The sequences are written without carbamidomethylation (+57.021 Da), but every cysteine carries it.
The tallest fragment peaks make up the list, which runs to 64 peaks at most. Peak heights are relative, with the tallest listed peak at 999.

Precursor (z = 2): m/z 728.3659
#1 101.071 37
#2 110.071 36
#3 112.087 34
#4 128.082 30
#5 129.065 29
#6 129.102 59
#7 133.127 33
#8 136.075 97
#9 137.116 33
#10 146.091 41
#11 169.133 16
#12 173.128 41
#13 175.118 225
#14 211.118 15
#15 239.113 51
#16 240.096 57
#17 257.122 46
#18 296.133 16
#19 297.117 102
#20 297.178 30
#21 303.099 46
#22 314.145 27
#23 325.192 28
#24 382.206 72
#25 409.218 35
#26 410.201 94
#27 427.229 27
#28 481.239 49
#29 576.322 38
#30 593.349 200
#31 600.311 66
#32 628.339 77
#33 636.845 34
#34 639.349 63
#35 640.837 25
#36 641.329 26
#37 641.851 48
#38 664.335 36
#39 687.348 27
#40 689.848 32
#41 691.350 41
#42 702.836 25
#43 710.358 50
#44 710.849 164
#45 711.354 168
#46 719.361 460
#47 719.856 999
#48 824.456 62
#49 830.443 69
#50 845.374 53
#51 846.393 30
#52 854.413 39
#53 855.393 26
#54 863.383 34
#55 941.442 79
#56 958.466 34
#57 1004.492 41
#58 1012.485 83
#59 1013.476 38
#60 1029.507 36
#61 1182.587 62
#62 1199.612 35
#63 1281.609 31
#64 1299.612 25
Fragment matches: y_1 +R (175.12), y_4 +YVR (593.35), y_7 +SYD (958.47), y_8 +A (1029.51), y_10 +GL (1199.61), y_10++ (600.31), y_11++ +Q (664.34), b_2 +QQ (257.12), b_3 +G (314.15), b_4 +L (427.23), b_8 (863.38), b_11 +YVR (1281.61), y_4-NH3 (576.32), y_5-NH3 (691.35), y_6-NH3 (854.41), y_7-NH3 (941.44), y_8-NH3 (1012.49), y_10-NH3 (1182.59), b_2-H2O (239.11), b_2-NH3 (240.10), b_3-H2O (296.13), b_3-NH3 (297.12), b_4-H2O (409.22), b_4-NH3 (410.20), b_5-NH3 (481.24), b_8-H2O (845.37), a_1 (101.07), parent-H2O++ (719.36), parent-NH3++ (719.86), Imm-R-NH3 (112.09), Imm-Y (136.08)
Match: QQGLASYDYVRR
Confidence: high, 99%
Also possible: -
Molecular formula: C63H98N20O20 | Precursor mass error: -6.4 ppm | Matched intensity: 68% | Bonds covered: 7 of 11 | Protein: Plectin (PLEC, Q15149) | Taxon: Homo sapiens | Observed mass: 1454.717 Da | Order not shown by the fragments: S6-D8, Y9-R11

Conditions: This one is from Homo sapiens. Sample conditions: material: cultured cells; method: SILAC triplex (light, medium, heavy), Q Exactive HCD DDA; mixed cell types: embryonic stem cells, embryonic stem cell-derived MSC, bone marrow-derived MSC; extract: chromatin-bound protein fraction; fraction: 11. Protein cleavage by trypsin. Peptide fragmentation: HCD.